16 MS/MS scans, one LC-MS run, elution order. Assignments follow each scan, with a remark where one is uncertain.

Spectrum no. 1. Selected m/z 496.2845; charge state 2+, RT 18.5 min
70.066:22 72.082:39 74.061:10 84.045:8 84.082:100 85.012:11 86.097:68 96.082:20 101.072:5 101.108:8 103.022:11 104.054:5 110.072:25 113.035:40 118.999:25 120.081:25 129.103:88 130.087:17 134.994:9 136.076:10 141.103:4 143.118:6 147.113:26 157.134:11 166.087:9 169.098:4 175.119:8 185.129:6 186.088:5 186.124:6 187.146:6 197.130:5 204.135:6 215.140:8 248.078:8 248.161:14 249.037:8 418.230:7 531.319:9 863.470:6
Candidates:
  KGFGAPSVTK - 90%
Annotated peaks:
70.066 22 imm P
72.082 39 imm V
74.061 10 imm T
84.045 8 ?
84.082 100 imm K-NH3
85.012 11 ?
86.097 68 ?
96.082 20 ?
101.072 5 ?
101.108 8 a1
103.022 11 ?
104.054 5 ?
110.072 25 ?
113.035 40 ?
118.999 25 ?
120.081 25 imm F
129.103 88 y1-H2O
130.087 17 y1-NH3
134.994 9 ?
136.076 10 ?
141.103 4 ?
143.118 6 ?
147.113 26 y1
157.134 11 ?
166.087 9 ?
169.098 4 b2-NH3
175.119 8 ?
185.129 6 ?
186.088 5 ?
186.124 6 b2
187.146 6 ?
197.130 5 ?
204.135 6 ?
215.140 8 ?
248.078 8 ?
248.161 14 y2
249.037 8 ?
418.230 7 ?
531.319 9 y5
863.470 6 y9

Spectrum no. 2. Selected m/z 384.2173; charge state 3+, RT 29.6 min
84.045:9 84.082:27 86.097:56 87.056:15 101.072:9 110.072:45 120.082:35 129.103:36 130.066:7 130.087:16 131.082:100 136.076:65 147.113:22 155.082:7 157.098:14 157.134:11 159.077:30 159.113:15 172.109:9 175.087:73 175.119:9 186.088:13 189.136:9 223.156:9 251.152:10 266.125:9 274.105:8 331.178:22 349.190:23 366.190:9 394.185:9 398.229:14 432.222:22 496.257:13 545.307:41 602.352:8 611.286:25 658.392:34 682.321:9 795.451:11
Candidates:
  VGAGAHLLGGER[Methyl] - 60%
  VGAGAHLLGGE[Methyl]R - 25%
These differ only in where the modification sits.
Annotated peaks (best match):
84.045 9 imm E-H2O
84.082 27 ?
86.097 56 imm L/I
87.056 15 ?
101.072 9 ?
110.072 45 imm H
120.082 35 ?
129.103 36 a2
130.066 7 ?
130.087 16 ?
131.082 100 ?
136.076 65 ?
147.113 22 ?
155.082 7 ?
157.098 14 b2
157.134 11 ?
159.077 30 ?
159.113 15 ?
172.109 9 y1-NH3
175.087 73 ?
175.119 9 ?
186.088 13 int(GAG)
189.136 9 y1
223.156 9 ?
251.152 10 ?
266.125 9 int(GAH)
274.105 8 ?
331.178 22 ?
349.190 23 ?
366.190 9 ?
394.185 9 ?
398.229 14 y7²⁺
432.222 22 y4
496.257 13 ?
545.307 41 y5
602.352 8 ?
611.286 25 ?
658.392 34 y6
682.321 9 ?
795.451 11 y7

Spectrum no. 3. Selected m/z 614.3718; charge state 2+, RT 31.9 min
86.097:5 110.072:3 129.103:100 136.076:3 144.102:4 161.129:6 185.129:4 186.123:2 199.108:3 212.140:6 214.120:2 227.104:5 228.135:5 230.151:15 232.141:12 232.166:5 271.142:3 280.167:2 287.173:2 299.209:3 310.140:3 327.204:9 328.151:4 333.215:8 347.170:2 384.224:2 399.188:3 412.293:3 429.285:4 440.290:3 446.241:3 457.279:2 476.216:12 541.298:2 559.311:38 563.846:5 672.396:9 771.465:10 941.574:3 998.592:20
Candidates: no reliable match

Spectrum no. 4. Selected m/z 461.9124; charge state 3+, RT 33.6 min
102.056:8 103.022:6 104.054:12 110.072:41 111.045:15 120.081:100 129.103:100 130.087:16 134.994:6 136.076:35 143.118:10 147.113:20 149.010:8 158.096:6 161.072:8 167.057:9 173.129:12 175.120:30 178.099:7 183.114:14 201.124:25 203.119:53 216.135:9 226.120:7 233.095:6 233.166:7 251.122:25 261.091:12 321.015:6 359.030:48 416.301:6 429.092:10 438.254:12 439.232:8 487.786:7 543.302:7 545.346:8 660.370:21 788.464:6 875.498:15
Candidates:
  FMEVSKDELKR with an M+2 precursor - 99%
Annotated peaks:
102.056 8 imm E
103.022 6 ?
104.054 12 imm M
110.072 41 ?
111.045 15 ?
120.081 100 imm F
129.103 100 ?
130.087 16 ?
134.994 6 ?
136.076 35 ?
143.118 10 ?
147.113 20 ?
149.010 8 ?
158.096 6 ?
161.072 8 ?
167.057 9 ?
173.129 12 ?
175.120 30 y1
178.099 7 ?
183.114 14 ?
201.124 25 ?
203.119 53 ?
216.135 9 ?
226.120 7 ?
233.095 6 ?
233.166 7 ?
251.122 25 a2
261.091 12 ?
321.015 6 ?
359.030 48 ?
416.301 6 y3
429.092 10 ?
438.254 12 y7²⁺
439.232 8 ?
487.786 7 y8²⁺
543.302 7 y9-H2O²⁺
545.346 8 y4
660.370 21 y5
788.464 6 y6
875.498 15 y7

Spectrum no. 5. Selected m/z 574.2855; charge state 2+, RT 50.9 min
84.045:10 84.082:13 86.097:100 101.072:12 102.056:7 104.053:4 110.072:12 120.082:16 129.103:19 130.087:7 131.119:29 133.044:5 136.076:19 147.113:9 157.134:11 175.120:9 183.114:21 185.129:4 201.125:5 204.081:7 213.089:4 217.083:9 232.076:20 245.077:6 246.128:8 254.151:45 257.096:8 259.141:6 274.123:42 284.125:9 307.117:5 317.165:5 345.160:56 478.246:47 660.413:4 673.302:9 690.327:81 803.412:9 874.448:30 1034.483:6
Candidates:
  IC[Carbamidomethyl]AIPDAMSR[Methyl] - 55%
  IC[Carbamidomethyl]AIPD[Methyl]AMSR - 5%
These differ only in where the modification sits.
Annotated peaks (best match):
84.045 10 ?
84.082 13 ?
86.097 100 imm L/I
101.072 12 ?
102.056 7 ?
104.053 4 imm M
110.072 12 ?
120.082 16 ?
129.103 19 ?
130.087 7 ?
131.119 29 ?
133.044 5 imm C(cam)
136.076 19 ?
147.113 9 ?
157.134 11 int(AI-CO)
175.120 9 ?
183.114 21 ?
185.129 4 int(AI)
201.125 5 ?
204.081 7 int(C[Carbamidomethyl]A-CO)
213.089 4 int(PD)
217.083 9 ?
232.076 20 int(C[Carbamidomethyl]A)
245.077 6 ?
246.128 8 a2
254.151 45 ?
257.096 8 ?
259.141 6 y2-NH3
274.123 42 b2
284.125 9 int(PDA)
307.117 5 ?
317.165 5 a3
345.160 56 b3
478.246 47 y4
660.413 4 ?
673.302 9 y6-NH3
690.327 81 y6
803.412 9 y7
874.448 30 y8
1034.483 6 y9

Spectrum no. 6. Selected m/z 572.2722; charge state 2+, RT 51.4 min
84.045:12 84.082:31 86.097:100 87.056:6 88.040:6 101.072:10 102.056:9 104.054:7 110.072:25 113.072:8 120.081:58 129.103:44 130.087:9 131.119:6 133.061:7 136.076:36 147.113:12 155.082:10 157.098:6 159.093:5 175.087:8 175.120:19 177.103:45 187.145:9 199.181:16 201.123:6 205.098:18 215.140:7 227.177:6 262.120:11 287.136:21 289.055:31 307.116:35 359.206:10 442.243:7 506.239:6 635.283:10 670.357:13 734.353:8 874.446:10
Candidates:
  GFGFVEM[Oxidation]PSR with an M+1 precursor - 95%
Annotated peaks:
84.045 12 imm E-H2O
84.082 31 ?
86.097 100 ?
87.056 6 ?
88.040 6 ?
101.072 10 ?
102.056 9 imm E
104.054 7 imm M
110.072 25 ?
113.072 8 ?
120.081 58 imm F
129.103 44 ?
130.087 9 ?
131.119 6 ?
133.061 7 ?
136.076 36 ?
147.113 12 ?
155.082 10 ?
157.098 6 ?
159.093 5 ?
175.087 8 ?
175.120 19 y1
177.103 45 a2
187.145 9 ?
199.181 16 ?
201.123 6 ?
205.098 18 b2
215.140 7 ?
227.177 6 ?
262.120 11 b3
287.136 21 ?
289.055 31 ?
307.116 35 ?
359.206 10 y3
442.243 7 y4-CH4SO
506.239 6 y4
635.283 10 y5
670.357 13 y6-CH4SO
734.353 8 y6
874.446 10 y8-CH4SO

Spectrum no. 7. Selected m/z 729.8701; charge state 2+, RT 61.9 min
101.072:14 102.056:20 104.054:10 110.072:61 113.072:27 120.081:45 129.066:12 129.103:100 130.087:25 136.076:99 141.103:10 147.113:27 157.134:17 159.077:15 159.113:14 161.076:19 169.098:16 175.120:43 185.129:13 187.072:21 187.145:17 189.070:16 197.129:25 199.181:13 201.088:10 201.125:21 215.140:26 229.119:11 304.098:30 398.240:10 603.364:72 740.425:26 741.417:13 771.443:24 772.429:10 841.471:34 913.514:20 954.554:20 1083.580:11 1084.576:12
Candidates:
  GMDAELTHPAIFR with an M+1 precursor - 99%
Annotated peaks:
101.072 14 ?
102.056 20 imm E
104.054 10 imm M
110.072 61 imm H
113.072 27 ?
120.081 45 imm F
129.066 12 ?
129.103 100 ?
130.087 25 ?
136.076 99 ?
141.103 10 ?
147.113 27 ?
157.134 17 ?
159.077 15 ?
159.113 14 ?
161.076 19 a2
169.098 16 ?
175.120 43 y1
185.129 13 ?
187.072 21 ?
187.145 17 ?
189.070 16 b2
197.129 25 ?
199.181 13 ?
201.088 10 ?
201.125 21 ?
215.140 26 ?
229.119 11 ?
304.098 30 b3
398.240 10 ?
603.364 72 y5
740.425 26 y6
741.417 13 ?
771.443 24 ?
772.429 10 ?
841.471 34 y7
913.514 20 ?
954.554 20 y8
1083.580 11 ?
1084.576 12 ?

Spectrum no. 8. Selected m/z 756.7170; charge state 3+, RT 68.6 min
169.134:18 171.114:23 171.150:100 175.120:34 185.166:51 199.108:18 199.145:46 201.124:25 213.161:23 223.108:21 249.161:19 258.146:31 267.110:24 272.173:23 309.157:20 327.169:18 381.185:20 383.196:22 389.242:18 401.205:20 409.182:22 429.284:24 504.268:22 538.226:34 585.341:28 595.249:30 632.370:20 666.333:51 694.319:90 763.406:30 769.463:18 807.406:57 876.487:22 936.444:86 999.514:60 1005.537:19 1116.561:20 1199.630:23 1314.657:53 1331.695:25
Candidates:
  AAEHEGVIEPTQELMKDIEK with an M+1 precursor - 99%
Annotated peaks:
169.134 18 ?
171.114 23 int(PT-CO)
171.150 100 ?
175.120 34 ?
185.166 51 int(VI-CO)
199.108 18 int(PT)
199.145 46 ?
201.124 25 ?
213.161 23 int(VI)
223.108 21 ?
249.161 19 ?
258.146 31 y2-H2O
267.110 24 int(EH)
272.173 23 ?
309.157 20 int(PTQ-H2O)
327.169 18 int(PTQ)
381.185 20 ?
383.196 22 ?
389.242 18 y3
401.205 20 ?
409.182 22 b4
429.284 24 ?
504.268 22 y4
538.226 34 b5
585.341 28 ?
595.249 30 b6
632.370 20 y5
666.333 51 ?
694.319 90 b7
763.406 30 y6
769.463 18 ?
807.406 57 b8
876.487 22 y7
936.444 86 b9
999.514 60 ?
1005.537 19 y8
1116.561 20 y9-NH3
1199.630 23 ?
1314.657 53 y11-NH3
1331.695 25 y11

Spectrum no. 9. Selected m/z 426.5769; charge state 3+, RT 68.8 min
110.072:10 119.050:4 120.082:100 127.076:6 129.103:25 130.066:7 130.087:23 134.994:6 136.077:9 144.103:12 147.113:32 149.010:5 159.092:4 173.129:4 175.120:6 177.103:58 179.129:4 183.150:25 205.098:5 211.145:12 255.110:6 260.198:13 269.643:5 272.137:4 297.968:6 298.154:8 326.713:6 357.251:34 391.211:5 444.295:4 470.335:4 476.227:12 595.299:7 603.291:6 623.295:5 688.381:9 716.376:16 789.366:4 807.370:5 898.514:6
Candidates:
  GFDRFPSLPLK with an M+1 precursor - 99%
Annotated peaks:
110.072 10 ?
119.050 4 ?
120.082 100 imm F
127.076 6 ?
129.103 25 y1-H2O
130.066 7 ?
130.087 23 y1-NH3
134.994 6 ?
136.077 9 ?
144.103 12 ?
147.113 32 y1
149.010 5 ?
159.092 4 ?
173.129 4 ?
175.120 6 ?
177.103 58 a2
179.129 4 y3²⁺
183.150 25 int(LP-CO)
205.098 5 b2
211.145 12 int(LP)
255.110 6 ?
260.198 13 y2
269.643 5 ?
272.137 4 int(DR)
297.968 6 ?
298.154 8 ?
326.713 6 ?
357.251 34 y3
391.211 5 ?
444.295 4 ?
470.335 4 y4
476.227 12 b4
595.299 7 a5
603.291 6 ?
623.295 5 b5
688.381 9 ?
716.376 16 ?
789.366 4 b7-H2O
807.370 5 ?
898.514 6 ?

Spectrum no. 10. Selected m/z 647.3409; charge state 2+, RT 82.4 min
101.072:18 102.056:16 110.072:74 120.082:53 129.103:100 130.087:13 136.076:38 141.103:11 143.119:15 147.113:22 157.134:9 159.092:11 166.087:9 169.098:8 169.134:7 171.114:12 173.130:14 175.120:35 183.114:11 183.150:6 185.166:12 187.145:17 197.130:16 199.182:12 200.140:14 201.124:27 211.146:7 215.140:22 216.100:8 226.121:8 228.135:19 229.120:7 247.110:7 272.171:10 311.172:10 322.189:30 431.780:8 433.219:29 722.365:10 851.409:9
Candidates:
  ITNIEWVDFR with an M+1 precursor - 99%
Annotated peaks:
101.072 18 ?
102.056 16 imm E
110.072 74 ?
120.082 53 imm F
129.103 100 ?
130.087 13 ?
136.076 38 ?
141.103 11 ?
143.119 15 ?
147.113 22 ?
157.134 9 ?
159.092 11 imm W
166.087 9 ?
169.098 8 ?
169.134 7 ?
171.114 12 ?
173.130 14 ?
175.120 35 y1
183.114 11 ?
183.150 6 ?
185.166 12 ?
187.145 17 a2
197.130 16 b2-H2O
199.182 12 ?
200.140 14 ?
201.124 27 ?
211.146 7 ?
215.140 22 b2
216.100 8 ?
226.121 8 ?
228.135 19 ?
229.120 7 ?
247.110 7 ?
272.171 10 ?
311.172 10 b3-H2O
322.189 30 y2
431.780 8 ?
433.219 29 ?
722.365 10 y5
851.409 9 y6

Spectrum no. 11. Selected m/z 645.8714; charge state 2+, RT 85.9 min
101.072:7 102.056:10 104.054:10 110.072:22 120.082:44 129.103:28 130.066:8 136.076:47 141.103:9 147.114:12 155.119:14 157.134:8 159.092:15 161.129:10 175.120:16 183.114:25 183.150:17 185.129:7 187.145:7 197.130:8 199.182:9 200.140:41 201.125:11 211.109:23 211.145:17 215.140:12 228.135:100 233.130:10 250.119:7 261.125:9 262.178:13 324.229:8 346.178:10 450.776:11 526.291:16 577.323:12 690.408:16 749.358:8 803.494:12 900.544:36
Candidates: not identified

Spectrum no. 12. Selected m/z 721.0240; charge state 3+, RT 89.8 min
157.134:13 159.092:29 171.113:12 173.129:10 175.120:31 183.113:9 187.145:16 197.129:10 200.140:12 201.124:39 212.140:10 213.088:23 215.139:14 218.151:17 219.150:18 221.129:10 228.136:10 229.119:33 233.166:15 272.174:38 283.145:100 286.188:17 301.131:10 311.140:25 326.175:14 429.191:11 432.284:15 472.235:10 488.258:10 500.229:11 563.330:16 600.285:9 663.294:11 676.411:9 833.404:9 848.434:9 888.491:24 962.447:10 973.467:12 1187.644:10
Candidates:
  YFAYQHYGIEPDIMTLAK with an M+1 precursor - 90%
Annotated peaks:
157.134 13 ?
159.092 29 ?
171.113 12 ?
173.129 10 ?
175.120 31 ?
183.113 9 ?
187.145 16 ?
197.129 10 ?
200.140 12 y2-H2O
201.124 39 y2-NH3
212.140 10 ?
213.088 23 ?
215.139 14 ?
218.151 17 y2
219.150 18 ?
221.129 10 ?
228.136 10 ?
229.119 33 ?
233.166 15 ?
272.174 38 ?
283.145 100 a2
286.188 17 ?
301.131 10 ?
311.140 25 b2
326.175 14 int(PDI)
429.191 11 int(YQH)
432.284 15 y4
472.235 10 ?
488.258 10 ?
500.229 11 int(AYQH)
563.330 16 y5
600.285 9 ?
663.294 11 ?
676.411 9 y6
833.404 9 ?
848.434 9 ?
888.491 24 y8
962.447 10 ?
973.467 12 ?
1187.644 10 y11

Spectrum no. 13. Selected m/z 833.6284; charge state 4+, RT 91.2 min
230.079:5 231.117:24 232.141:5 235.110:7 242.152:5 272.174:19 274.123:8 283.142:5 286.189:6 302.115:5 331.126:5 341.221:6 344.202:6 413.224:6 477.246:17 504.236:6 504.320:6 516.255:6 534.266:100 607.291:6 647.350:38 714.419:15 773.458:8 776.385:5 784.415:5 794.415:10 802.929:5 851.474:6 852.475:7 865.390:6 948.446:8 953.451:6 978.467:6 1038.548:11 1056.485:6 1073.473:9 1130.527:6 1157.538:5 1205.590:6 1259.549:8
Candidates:
  VMIC[Carbamidomethyl]VDNWDGAYPRPIYGNC[Carbamidomethyl]DGEIGGTSGR with an M+2 precursor - 65%
  VMIC[Carbamidomethyl]VDN[Deamidated]WDGAYPRPIYGNC[Carbamidomethyl]DGEIGGTSGR with an M+1 precursor - 20%
The extra dalton could be deamidation or an isotope peak.
Annotated peaks (best match):
230.079 5 int(DN)
231.117 24 b2
232.141 5 y2
235.110 7 int(AY)
242.152 5 ?
272.174 19 ?
274.123 8 int(IC[Carbamidomethyl])
283.142 5 ?
286.189 6 ?
302.115 5 int(WD)
331.126 5 ?
341.221 6 ?
344.202 6 b3
413.224 6 ?
477.246 17 y5
504.236 6 b4
504.320 6 ?
516.255 6 y6-H2O
534.266 100 y6
607.291 6 ?
647.350 38 y7
714.419 15 ?
773.458 8 ?
776.385 5 ?
784.415 5 ?
794.415 10 ?
802.929 5 ?
851.474 6 ?
852.475 7 ?
865.390 6 ?
948.446 8 y10
953.451 6 y18²⁺
978.467 6 ?
1038.548 11 ?
1056.485 6 ?
1073.473 9 ?
1130.527 6 ?
1157.538 5 ?
1205.590 6 ?
1259.549 8 ?

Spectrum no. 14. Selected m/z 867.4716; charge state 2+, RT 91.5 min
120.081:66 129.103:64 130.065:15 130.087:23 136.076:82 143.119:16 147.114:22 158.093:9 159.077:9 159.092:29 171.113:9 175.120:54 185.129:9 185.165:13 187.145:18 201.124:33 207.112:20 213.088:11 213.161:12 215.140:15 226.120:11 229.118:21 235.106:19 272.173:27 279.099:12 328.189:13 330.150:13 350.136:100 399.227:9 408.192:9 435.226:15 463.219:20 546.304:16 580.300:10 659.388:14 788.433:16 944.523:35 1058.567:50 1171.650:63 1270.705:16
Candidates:
  AYDLVLNGVELGGGSIR with an M+1 precursor - 99%
Annotated peaks:
120.081 66 ?
129.103 64 ?
130.065 15 ?
130.087 23 ?
136.076 82 imm Y
143.119 16 int(LG-CO)
147.114 22 ?
158.093 9 y1-NH3
159.077 9 ?
159.092 29 ?
171.113 9 int(LG)
175.120 54 y1
185.129 9 ?
185.165 13 int(LV-CO)
187.145 18 ?
201.124 33 int(SI)
207.112 20 a2
213.088 11 ?
213.161 12 int(LV)
215.140 15 ?
226.120 11 ?
229.118 21 int(DL)
235.106 19 b2
272.173 27 ?
279.099 12 int(YD)
328.189 13 int(DLV)
330.150 13 ?
350.136 100 b3
399.227 9 int(GVEL)
408.192 9 ?
435.226 15 a4
463.219 20 b4
546.304 16 y6
580.300 10 ?
659.388 14 y7
788.433 16 y8
944.523 35 y10
1058.567 50 y11
1171.650 63 y12
1270.705 16 ?

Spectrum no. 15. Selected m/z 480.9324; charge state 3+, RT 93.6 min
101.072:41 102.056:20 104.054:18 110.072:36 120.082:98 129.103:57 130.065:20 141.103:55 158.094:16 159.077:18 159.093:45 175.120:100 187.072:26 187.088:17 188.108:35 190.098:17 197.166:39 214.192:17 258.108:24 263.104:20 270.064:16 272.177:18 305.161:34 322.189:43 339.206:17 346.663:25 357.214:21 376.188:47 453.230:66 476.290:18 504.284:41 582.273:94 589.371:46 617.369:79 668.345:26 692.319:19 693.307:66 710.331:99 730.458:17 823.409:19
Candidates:
  KLDFIIQEMFR with an M+1 precursor - 99%
Annotated peaks:
101.072 41 imm Q
102.056 20 imm E
104.054 18 imm M
110.072 36 ?
120.082 98 imm F
129.103 57 ?
130.065 20 ?
141.103 55 ?
158.094 16 y1-NH3
159.077 18 ?
159.093 45 ?
175.120 100 y1
187.072 26 ?
187.088 17 ?
188.108 35 ?
190.098 17 ?
197.166 39 ?
214.192 17 a2
258.108 24 int(QE)
263.104 20 int(DF)
270.064 16 ?
272.177 18 ?
305.161 34 y2-NH3
322.189 43 y2
339.206 17 b3-H2O
346.663 25 y5-H2O²⁺
357.214 21 b3
376.188 47 int(LDF)
453.230 66 y3
476.290 18 a4
504.284 41 b4
582.273 94 y4
589.371 46 a5
617.369 79 b5
668.345 26 ?
692.319 19 y5-H2O
693.307 66 y5-NH3
710.331 99 y5
730.458 17 b6
823.409 19 y6

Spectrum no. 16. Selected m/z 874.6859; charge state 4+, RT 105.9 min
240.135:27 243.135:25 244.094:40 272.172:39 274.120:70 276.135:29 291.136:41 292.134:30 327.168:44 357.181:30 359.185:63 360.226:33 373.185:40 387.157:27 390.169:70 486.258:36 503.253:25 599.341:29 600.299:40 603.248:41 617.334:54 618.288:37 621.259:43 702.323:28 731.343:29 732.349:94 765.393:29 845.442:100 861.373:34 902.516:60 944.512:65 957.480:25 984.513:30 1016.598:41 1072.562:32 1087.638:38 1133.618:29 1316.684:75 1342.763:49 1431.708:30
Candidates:
  DDVGSFVPEYIDNEILEKDPFQVLDQEGVGK with an M+1 precursor - 85%
Annotated peaks:
240.135 27 ?
243.135 25 ?
244.094 40 ?
272.172 39 ?
274.120 70 int(GSF-H2O)
276.135 29 ?
291.136 41 ?
292.134 30 int(GSF)
327.168 44 ?
357.181 30 int(NEI)
359.185 63 ?
360.226 33 y4
373.185 40 ?
387.157 27 b4
390.169 70 int(PEY)
486.258 36 int(LEKD)
503.253 25 int(PEYI)
599.341 29 ?
600.299 40 y6-NH3
603.248 41 b6-H2O
617.334 54 y6
618.288 37 ?
621.259 43 b6
702.323 28 b7-H2O
731.343 29 ?
732.349 94 y7
765.393 29 ?
845.442 100 y8
861.373 34 ?
902.516 60 ?
944.512 65 y9
957.480 25 ?
984.513 30 ?
1016.598 41 ?
1072.562 32 y10
1087.638 38 ?
1133.618 29 ?
1316.684 75 y12
1342.763 49 ?
1431.708 30 y13

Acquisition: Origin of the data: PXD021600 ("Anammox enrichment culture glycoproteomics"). The study's record names Candidatus Kuenenia stuttgartensis and Candidatus Brocadia sapporoensis. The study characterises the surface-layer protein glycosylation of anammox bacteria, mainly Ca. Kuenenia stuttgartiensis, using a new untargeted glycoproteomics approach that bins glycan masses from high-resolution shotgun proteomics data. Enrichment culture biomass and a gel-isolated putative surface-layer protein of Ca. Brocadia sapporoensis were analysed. Sample details: material: enrichment culture biomass. The peptides result from digestion with trypsin. Recorded with HCD fragmentation (instrument: Q Exactive).